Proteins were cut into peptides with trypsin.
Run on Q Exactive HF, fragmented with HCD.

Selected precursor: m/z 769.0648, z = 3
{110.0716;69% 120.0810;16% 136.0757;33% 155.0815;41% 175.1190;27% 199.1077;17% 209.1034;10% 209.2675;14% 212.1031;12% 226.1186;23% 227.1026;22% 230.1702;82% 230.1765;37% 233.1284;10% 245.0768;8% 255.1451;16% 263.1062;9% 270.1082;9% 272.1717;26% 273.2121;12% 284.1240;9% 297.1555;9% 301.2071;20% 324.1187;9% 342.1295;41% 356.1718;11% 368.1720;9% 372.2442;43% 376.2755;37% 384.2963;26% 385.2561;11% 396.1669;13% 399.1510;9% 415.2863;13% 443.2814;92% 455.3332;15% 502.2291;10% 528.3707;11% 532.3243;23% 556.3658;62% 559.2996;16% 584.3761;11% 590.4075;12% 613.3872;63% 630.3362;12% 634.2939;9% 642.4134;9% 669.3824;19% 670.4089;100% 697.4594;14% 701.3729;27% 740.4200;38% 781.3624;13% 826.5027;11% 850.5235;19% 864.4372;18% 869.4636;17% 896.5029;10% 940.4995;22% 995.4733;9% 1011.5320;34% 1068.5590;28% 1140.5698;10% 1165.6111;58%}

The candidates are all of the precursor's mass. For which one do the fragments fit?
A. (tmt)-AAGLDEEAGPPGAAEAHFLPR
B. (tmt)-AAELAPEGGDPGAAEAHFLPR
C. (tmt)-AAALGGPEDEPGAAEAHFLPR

Pick C, (tmt)-AAALGGPEDEPGAAEAHFLPR. Matched b and y ions per candidate: 14 for A, 14 for B and 19 for C.

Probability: 99%
Interpreted peaks:
110.0716 → Imm-H
120.0810 → Imm-F
155.0815 → internal GP
175.1190 → y1
199.1077 → internal PE-CO
209.1034 → internal AH
212.1031 → internal GGP
226.1186 → internal PGA
227.1026 → internal PE
230.1702 → intact tag
245.0768 → internal ED
255.1451 → y2-NH3
272.1717 → y2
273.2121 → a1
284.1240 → internal GPE
297.1555 → internal PGAA
301.2071 → b1
324.1187 → internal PED-H2O
342.1295 → internal PED
356.1718 → internal AHF
372.2442 → b2
385.2561 → y3
399.1510 → internal GPED
415.2863 → a3
443.2814 → b3
528.3707 → a4
532.3243 → y4
556.3658 → b4
613.3872 → b5
642.4134 → a6
669.3824 → y5
670.4089 → b6
740.4200 → y6
869.4636 → y7
896.5029 → b8
940.4995 → y8
1011.5320 → b9
1068.5590 → y10
1140.5698 → b10
1165.6111 → y11